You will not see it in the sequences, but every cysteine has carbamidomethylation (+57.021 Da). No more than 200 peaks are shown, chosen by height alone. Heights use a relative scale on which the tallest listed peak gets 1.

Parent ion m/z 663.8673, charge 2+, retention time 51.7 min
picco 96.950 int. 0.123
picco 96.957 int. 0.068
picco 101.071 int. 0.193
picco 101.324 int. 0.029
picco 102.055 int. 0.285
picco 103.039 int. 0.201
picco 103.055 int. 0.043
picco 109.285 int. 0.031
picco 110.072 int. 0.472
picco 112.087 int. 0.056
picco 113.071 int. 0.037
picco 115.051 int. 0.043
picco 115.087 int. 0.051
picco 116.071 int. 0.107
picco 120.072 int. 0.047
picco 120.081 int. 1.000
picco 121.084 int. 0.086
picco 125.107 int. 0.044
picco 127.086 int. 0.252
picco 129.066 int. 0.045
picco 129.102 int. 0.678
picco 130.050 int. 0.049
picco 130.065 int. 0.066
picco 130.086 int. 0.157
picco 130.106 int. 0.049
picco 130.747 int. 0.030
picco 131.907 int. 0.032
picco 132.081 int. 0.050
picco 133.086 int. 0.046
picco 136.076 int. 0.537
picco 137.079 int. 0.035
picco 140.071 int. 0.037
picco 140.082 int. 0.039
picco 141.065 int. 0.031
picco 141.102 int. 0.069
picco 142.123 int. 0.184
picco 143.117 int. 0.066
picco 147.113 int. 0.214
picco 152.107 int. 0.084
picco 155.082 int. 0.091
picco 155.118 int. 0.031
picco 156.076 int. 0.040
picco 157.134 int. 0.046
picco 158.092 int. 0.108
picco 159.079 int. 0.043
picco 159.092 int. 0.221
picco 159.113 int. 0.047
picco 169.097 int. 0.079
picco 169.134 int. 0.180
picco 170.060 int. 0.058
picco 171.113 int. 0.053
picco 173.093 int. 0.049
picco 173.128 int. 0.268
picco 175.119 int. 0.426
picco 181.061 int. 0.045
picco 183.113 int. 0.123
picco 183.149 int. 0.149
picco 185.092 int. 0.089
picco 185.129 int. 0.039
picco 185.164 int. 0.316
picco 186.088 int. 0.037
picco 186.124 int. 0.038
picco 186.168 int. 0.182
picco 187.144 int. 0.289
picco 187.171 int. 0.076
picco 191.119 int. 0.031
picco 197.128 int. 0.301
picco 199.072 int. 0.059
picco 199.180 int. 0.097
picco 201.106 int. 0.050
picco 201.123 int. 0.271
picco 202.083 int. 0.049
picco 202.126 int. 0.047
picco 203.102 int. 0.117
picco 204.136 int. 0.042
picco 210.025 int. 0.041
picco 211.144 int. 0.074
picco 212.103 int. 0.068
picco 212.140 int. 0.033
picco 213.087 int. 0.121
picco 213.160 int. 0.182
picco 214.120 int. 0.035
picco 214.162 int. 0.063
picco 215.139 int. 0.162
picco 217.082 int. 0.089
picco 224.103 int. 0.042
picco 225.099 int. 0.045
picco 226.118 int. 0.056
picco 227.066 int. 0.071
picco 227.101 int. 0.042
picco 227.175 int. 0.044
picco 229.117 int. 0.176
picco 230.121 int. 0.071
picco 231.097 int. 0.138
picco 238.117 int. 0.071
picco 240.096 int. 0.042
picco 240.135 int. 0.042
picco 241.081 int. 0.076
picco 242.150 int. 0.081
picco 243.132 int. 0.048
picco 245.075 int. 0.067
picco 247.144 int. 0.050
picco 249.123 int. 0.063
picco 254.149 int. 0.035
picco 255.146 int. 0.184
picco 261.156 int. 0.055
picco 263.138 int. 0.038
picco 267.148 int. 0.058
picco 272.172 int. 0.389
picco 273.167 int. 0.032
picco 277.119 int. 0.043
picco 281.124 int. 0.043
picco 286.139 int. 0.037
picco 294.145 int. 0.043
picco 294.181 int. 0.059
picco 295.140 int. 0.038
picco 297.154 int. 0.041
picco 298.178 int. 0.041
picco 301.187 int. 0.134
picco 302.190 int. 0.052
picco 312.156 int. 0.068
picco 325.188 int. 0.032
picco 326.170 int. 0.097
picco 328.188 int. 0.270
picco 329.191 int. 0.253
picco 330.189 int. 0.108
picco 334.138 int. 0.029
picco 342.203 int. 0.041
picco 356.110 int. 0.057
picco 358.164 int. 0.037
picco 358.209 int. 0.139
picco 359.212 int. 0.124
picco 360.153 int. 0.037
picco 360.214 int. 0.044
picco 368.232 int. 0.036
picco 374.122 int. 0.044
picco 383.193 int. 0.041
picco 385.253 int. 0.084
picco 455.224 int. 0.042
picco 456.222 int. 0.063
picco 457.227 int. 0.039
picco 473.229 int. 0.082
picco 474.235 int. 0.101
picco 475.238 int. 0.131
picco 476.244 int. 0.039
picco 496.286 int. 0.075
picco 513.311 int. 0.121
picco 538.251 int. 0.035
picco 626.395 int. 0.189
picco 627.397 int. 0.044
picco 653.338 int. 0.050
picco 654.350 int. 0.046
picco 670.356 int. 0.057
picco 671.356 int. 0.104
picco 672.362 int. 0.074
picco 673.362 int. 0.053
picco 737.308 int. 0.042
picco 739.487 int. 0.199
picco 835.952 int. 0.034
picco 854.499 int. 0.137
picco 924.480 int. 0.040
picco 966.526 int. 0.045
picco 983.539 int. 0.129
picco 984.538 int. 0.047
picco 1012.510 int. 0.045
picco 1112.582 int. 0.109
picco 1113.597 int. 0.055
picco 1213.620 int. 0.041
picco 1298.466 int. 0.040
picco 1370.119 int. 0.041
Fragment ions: 175.119 y1; 272.172 y2; 385.253 y3; 513.311 y4; 626.395 y5; 739.487 y6; 854.499 y7; 983.539 y8; 1112.582 y9; 1213.620 y10; 215.139 b2; 473.229 b4; 158.092 y1-17; 255.146 y2-17; 368.232 y3-17; 496.286 y4-17; 966.526 y8-17; 197.128 b2-18; 326.170 b3-18; 924.480 b8-18; 187.144 a2; 342.203 internal DLL; 101.071 immonium Q; 102.055 immonium E; 112.087 immonium R-17; 627.397 y5 isotope; 984.538 y8 isotope
Possible sequences: {"LTEEDLLQIPR": "low", "ITEEDLLQIPR": "low"}
I/L variants: identical fragment masses.

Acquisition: Digestion enzyme: trypsin. The spectra were recorded with HCD fragmentation.